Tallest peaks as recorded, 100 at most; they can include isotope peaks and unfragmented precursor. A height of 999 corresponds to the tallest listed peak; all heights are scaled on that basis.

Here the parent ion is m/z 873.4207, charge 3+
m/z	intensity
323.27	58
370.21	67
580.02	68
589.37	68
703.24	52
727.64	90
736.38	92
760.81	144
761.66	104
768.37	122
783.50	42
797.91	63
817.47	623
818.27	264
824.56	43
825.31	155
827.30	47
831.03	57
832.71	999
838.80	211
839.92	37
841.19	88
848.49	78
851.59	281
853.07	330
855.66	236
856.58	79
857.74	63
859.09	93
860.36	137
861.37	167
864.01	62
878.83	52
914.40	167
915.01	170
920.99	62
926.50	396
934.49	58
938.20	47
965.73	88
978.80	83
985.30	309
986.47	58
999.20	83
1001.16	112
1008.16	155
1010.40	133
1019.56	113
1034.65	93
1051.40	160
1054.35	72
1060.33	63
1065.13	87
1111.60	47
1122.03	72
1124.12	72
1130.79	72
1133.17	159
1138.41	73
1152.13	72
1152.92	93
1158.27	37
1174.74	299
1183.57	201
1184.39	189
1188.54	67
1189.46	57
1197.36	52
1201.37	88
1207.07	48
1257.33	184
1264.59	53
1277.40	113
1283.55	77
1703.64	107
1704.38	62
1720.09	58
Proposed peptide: HIGHLLPMDYSANAIAFYSYTFS
ID confidence: almost certain, 99%
Mods: none
Calculated mass: 2617.2311 Da
Intensity explained: 46%
Cleavages seen: 13 of 22
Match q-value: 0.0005
Source protein: N-acetyl-D-glucosamine kinase (NAGK, Q9UJ70)
Position in protein: 322-344
Observed mass: 2617.240 Da
Order not shown by the fragments: H1-P7, M8-Y10, N13-A14
Ion assignments: 914.40 -> y7+ | 985.30 -> y8+ | 1283.55 -> y11+ | 768.37 -> b7+ | 589.37 -> b10++ | 1264.59 -> b11+ | 760.81 -> b14++ | 817.47 -> b15++ | 853.07 -> b16++ | 926.50 -> b17++ | 1008.16 -> b18++ | 1051.40 -> b19++ | 1133.17 -> b20++ | 1183.57 -> b21++ | 1257.33 -> b22++ | 999.20 -> b18-H2O++ | 1124.12 -> b20-H2O++ | 1174.74 -> b21-H2O++ | 832.71 -> b22-H2O+++ or b22-NH3+++

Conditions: Derived from Homo sapiens. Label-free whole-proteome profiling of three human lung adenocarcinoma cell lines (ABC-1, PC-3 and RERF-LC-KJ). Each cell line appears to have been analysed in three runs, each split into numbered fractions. The enzyme used for digestion was trypsin. Instrument: LTQ Orbitrap, CID. Fragment m/z values are accurate only to about 0.5.